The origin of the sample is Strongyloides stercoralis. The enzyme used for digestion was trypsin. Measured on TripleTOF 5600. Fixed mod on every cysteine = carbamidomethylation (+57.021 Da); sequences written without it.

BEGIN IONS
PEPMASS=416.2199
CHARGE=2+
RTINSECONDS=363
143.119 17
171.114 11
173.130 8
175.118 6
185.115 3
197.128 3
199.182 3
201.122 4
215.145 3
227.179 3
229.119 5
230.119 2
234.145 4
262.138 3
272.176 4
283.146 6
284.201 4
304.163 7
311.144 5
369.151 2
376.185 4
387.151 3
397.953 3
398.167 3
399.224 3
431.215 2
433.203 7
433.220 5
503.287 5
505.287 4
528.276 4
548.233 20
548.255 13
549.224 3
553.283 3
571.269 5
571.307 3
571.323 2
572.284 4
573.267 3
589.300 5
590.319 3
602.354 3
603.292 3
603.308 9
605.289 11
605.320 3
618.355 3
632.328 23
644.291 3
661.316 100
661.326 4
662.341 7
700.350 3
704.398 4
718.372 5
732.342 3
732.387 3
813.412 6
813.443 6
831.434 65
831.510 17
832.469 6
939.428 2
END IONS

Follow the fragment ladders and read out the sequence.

At charge 2+, a precursor m/z of 416.2199 gives a neutral mass of 830.425 Da.

y series, read from the C-terminus, starting from water plus a proton (19.018):
y1 175.118: +156.100 = R
y2 304.163: +129.045 = E
y3 433.203: +129.040 = E
y4 548.233: +115.030 = D
y5 661.316: +113.083 = L/I
Beyond the last y ion, up to the whole peptide (MH+): 170.12 = a gap that could be A + V, or G + L/I

Beginning at a proton (1.007), read the b ions from the N-terminus:
b2 171.114: +170.107 = a gap that could be A + V, or G + L/I
b3 284.201: +113.087 = L/I
b4 399.224: +115.023 = D
b5 528.276: +129.052 = E
The gap from the last b ion to the whole peptide (MH+, less water) is 285.15, which corresponds to a gap that could be E + R, or V + W

Combined: [gap 170.107]LDEER. These steps give only the mass of each gap. Read L as L or I.

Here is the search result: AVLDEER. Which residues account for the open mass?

170.107 Da is AV, whose residues add up to 170.106.
Total: 830.413 Da calculated, 830.425 Da from the precursor.

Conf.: good
Ions assigned: 175.118: y1+ | 304.163: y2+ | 433.203: y3+ | 548.233: y4+ | 661.316: y5+ | 171.114: b2+ | 284.201: b3+ | 399.224: b4+ | 528.276: b5+ | 644.291: y5-NH3+ | 143.119: a2+